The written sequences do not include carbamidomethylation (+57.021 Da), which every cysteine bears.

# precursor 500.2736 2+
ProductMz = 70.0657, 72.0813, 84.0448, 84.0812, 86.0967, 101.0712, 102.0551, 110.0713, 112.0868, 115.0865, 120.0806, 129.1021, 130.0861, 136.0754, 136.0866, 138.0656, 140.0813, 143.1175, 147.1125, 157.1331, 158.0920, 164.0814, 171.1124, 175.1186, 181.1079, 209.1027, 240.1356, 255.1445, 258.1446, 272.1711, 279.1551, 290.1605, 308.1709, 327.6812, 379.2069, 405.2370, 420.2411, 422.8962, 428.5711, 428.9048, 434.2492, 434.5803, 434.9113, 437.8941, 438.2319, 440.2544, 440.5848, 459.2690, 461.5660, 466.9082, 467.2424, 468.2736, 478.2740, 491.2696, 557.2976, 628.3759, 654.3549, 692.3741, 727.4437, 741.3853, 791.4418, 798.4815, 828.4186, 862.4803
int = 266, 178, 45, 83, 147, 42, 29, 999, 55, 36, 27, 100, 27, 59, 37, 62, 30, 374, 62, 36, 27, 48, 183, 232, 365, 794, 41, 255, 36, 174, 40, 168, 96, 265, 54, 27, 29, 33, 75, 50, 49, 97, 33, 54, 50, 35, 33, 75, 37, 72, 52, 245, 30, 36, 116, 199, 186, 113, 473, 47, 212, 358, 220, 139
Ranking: {"HAVAVM(+15.99)TVR": 0.99}
Modifications: oxidation on M6
Formula: C42H74N14O12S
Precursor mass error: -0.5 ppm
Intensity explained: 55%
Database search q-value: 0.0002
Protein: Serine/threonine-protein kinase RIO1 (Riok1, Q922Q2)
Position in protein: 370-378
Observed mass: 998.533 Da
Order not fixed by the main ion series: M6-V8
Fragment annotation: 175.1186 y1 +R | 692.3741 y6 | 791.4418 y7 +V | 862.4803 y8 +A | 209.1027 b2 +HA | 308.1709 b3 +V | 379.2069 b4 +A | 478.2740 b5 +V | 158.0920 y1-NH3 | 628.3759 y6-CH4SO | 727.4437 y7-CH4SO | 798.4815 y8-CH4SO | 290.1605 b3-H2O | 181.1079 a2 | 468.2736 precursor-CH4SO 2+ | 491.2696 precursor-H2O 2+ | 72.0813 immonium V | 110.0713 immonium H | 112.0868 immonium R-NH3

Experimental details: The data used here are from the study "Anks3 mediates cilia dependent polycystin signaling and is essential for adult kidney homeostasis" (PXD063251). The specimen is from Mus musculus. The sample: strain: Pkd1 flox/flox; Pax8rtTA; TetOCre; material: primary kidney cell culture; extract: anti-Anks3 immunoprecipitate, 75 kDa gel band. The enzyme used for digestion was trypsin. Acquisition instrument: Q Exactive Plus.